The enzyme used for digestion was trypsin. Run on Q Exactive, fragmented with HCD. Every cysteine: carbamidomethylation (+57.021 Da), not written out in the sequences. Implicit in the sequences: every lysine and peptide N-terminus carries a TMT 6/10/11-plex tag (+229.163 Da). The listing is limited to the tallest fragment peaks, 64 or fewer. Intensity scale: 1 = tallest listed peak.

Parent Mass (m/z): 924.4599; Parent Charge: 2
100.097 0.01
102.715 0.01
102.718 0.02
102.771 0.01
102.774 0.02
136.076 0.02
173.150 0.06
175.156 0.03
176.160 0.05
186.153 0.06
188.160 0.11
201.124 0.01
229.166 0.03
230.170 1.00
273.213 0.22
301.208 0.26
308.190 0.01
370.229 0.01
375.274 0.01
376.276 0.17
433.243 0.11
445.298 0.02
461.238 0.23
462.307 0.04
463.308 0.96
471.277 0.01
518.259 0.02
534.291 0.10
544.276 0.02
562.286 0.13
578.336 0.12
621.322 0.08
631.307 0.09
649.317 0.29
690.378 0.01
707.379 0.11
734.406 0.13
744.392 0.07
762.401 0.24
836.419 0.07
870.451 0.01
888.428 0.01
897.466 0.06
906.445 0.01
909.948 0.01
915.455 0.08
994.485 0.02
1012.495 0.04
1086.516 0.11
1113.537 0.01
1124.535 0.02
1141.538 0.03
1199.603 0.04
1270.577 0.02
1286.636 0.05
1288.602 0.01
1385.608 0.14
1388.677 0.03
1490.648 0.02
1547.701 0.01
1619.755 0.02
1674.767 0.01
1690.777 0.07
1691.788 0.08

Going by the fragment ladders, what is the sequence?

The precursor ion at m/z 924.4599 carries charge 2+, so its neutral mass is 1846.905 Da.

y series from the C-terminal end, starting value H2O + H+ (19.018):
y1 376.276: +357.258 = K(+229.16)
y2 463.308: +87.032 = S
y3 578.336: +115.028 = D
y4 707.379: +129.043 = E
y5 836.419: +129.040 = E
y7 1086.516: +250.097 = possibly S + Y
y8 1199.603: +113.087 = L/I
y9 1286.636: +87.033 = S
y11 1547.701: +261.065 = possibly C(+57.02) + T, or M(+15.99) + N
Final y -> MH+: 300.21 = A with the terminal +229.16

b ladder, starting at 1.007 for a proton, read from the N-terminus:
b1 301.208: +300.201 = A with the terminal +229.16
b2 461.238: +160.030 = C(+57.02)
b3 562.286: +101.048 = T
b4 649.317: +87.031 = S
b5 762.401: +113.084 = L/I
b7 1012.495: +250.094 = possibly S + Y
b8 1141.538: +129.043 = E
b9 1270.577: +129.039 = E
b10 1385.608: +115.031 = D
Last b -> MH+ - H2O (whole peptide): 444.29 = possibly K(+229.16) + S

Partial sequence: ACTSL[250.094]EEDSK. Read L as L or I.

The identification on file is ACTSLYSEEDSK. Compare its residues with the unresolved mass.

YS accounts for the 250.094 gap (calc. 250.095).
The peptide's calculated mass is 1846.902 Da.

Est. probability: 99%
Fragment assignments:
| m/z | ion |
|---|---|
| 376.276 | y1 +K |
| 463.308 | y2 +S |
| 578.336 | y3 +D |
| 707.379 | y4 +E |
| 836.419 | y5 +E |
| 1086.516 | y7 +YS |
| 1199.603 | y8 +L |
| 1286.636 | y9 +S |
| 1547.701 | y11 +CT |
| 301.208 | b1 +A |
| 461.238 | b2 +C |
| 562.286 | b3 +T |
| 649.317 | b4 +S |
| 762.401 | b5 +L |
| 1012.495 | b7 +YS |
| 1141.538 | b8 +E |
| 1270.577 | b9 +E |
| 1385.608 | b10 +D |
| 445.298 | y2-H2O |
| 544.276 | b3-H2O |
| 631.307 | b4-H2O |
| 744.392 | b5-H2O |
| 994.485 | b7-H2O |
| 273.213 | a1 |
| 433.243 | a2 |
| 534.291 | a3 |
| 621.322 | a4 |
| 734.406 | a5 |
| 915.455 | precursor-H2O²⁺ |
| 201.124 | int. SL |
| 136.076 | imm(Y) |
| 230.170 | whole tag |